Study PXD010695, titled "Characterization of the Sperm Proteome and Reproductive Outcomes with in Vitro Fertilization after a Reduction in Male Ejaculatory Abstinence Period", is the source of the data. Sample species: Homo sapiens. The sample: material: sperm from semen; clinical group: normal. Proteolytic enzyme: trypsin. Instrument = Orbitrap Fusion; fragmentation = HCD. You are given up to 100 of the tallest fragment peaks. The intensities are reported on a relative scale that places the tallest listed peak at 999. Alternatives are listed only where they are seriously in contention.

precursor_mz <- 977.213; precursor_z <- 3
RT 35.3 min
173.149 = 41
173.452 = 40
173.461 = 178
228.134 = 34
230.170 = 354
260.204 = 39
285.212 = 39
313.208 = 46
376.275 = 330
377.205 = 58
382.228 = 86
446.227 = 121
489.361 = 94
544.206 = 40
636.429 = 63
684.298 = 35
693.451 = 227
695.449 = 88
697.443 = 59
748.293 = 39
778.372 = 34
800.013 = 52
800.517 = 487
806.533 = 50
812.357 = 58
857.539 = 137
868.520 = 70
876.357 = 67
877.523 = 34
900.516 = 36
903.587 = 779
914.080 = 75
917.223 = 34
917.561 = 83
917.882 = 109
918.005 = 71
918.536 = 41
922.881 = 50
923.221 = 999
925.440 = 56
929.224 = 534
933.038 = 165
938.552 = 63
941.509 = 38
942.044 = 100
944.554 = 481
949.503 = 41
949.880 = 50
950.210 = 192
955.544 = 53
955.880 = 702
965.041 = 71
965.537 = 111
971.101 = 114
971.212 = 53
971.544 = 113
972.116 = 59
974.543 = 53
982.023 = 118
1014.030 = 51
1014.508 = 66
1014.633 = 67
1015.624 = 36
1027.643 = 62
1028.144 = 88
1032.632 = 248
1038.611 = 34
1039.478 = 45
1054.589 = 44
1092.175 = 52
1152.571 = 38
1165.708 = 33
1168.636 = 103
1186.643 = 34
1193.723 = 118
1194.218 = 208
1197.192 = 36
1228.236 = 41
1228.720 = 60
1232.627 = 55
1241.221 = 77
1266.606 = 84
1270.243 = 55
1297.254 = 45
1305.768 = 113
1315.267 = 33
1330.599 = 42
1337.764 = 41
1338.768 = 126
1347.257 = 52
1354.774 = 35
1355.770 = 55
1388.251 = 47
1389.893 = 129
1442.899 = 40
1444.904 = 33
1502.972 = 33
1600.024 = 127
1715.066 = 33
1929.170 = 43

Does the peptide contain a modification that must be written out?
Yes, this peptide carries a TMT 6/10/11-plex tag on the N-terminus, oxidation on M1, phosphorylation on S2, a TMT 6/10/11-plex tag on K12 and a TMT 6/10/11-plex tag on K19.

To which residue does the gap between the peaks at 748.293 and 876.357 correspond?
The residue mass of glutamine (Q) is 128.059, which matches the gap of 128.064.

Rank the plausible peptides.
  [TMT6plex]-M[Oxidation]S[Phospho]GFQINLNPLK[TMT6plex]EPLGFIK[TMT6plex] - 0.99

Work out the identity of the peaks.
ion	m/z
y1	376.275
y2	489.361
y3	636.429
y4	693.451
y5	806.533
y6	903.587
y7	1032.632
y8	1389.893
y8 2+	695.449
y9	1502.972
y10	1600.024
y10 2+	800.517
y11 2+	857.539
y12 2+	914.080
y13 2+	971.101
y14 2+	1027.643
y17 2+	1193.723
b1	377.205
b2	544.206
b4	748.293
b5	876.357
b9	1330.599
b12 2+	949.503
b13 2+	1014.030
y18-H3PO4 2+	1228.236
b2-H3PO4	446.227
b4-CH4SO	684.298
b5-H3PO4	778.372
b5-CH4SO	812.357
b6-CH4SO	925.440
b7-CH4SO	1039.478
b8-CH4SO	1152.571
b9-H3PO4	1232.627
b9-CH4SO	1266.606
b12-H3PO4 2+	900.516
b13-H3PO4 2+	965.041
p-H3PO4 3+	944.554
p-CH4SO 3+	955.880
p-H2O 3+	971.212
p-NH3 3+	971.544
int IN	228.134
int PLK[TMT6plex]E	697.443
tag ion	230.170
b13-H3PO4 2+ 13C	965.537
y14 2+ 13C	1028.144
y17 2+ 13C	1194.218

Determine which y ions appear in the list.
y1, y2, y3, y4, y5, y6, y7, y8, y9, y10, y11, y12, y13, y14 and y17.

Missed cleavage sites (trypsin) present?
1; cleavage was missed after K12.

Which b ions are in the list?
b1, b2, b4, b5, b9, b12 and b13.